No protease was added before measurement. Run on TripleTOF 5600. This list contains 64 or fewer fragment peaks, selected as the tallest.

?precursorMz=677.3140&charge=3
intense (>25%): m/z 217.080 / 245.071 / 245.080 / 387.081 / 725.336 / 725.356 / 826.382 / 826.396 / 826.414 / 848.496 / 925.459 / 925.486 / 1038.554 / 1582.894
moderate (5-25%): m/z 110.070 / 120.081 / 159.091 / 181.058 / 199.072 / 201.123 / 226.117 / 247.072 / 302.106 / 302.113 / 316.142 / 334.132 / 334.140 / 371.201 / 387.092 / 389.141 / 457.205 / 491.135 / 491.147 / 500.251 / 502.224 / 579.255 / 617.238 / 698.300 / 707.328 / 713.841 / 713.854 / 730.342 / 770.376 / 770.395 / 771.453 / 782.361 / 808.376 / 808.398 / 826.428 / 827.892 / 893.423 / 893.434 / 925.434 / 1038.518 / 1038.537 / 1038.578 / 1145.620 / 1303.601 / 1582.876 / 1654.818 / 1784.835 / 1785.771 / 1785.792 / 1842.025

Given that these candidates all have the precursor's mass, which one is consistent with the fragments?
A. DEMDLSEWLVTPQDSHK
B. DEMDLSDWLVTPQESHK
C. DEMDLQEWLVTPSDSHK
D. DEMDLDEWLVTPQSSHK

B fits best. Matching b and y ions: 8 for A, 13 for B, 8 for C and 8 for D.

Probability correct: 99%
Assigned peaks:
- 110.070: imm H
- 159.091: imm W
- 217.080: a2
- 245.080: b2
- 371.201: y3
- 491.147: b4
- 500.251: y4
- 579.255: int(PQESH)
- 713.854: y12^2
- 725.356: y6
- 770.395: y13^2
- 808.398: y7-H2O
- 826.414: y7
- 827.892: y14^2
- 893.423: y15^2
- 925.486: y8
- 1038.554: y9
- 1654.818: y14